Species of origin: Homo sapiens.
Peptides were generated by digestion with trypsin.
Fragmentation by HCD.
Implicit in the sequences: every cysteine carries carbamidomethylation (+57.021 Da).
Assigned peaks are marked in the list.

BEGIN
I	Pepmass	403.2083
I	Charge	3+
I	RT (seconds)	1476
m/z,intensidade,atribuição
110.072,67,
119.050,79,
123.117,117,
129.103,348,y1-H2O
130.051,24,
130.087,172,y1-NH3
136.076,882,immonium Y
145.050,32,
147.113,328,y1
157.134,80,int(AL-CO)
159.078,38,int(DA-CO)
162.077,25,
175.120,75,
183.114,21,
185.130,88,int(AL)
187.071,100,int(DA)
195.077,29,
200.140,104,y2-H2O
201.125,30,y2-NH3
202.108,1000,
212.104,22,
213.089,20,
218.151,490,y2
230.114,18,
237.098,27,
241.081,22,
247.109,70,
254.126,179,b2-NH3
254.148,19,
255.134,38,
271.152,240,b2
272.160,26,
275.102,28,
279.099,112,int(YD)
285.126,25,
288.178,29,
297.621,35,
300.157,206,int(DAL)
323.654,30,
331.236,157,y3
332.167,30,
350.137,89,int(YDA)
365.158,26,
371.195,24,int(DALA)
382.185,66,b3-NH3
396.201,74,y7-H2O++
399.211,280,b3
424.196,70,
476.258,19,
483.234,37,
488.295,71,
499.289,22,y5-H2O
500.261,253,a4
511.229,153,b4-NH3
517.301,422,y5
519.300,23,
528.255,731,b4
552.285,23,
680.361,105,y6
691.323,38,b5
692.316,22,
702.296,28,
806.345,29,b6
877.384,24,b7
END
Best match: NRQEYDALAK [99%]
PTMs: none
Calculated mass: 1206.5993 Da
Intensity explained: 73%
Cleavages seen: 8 of 9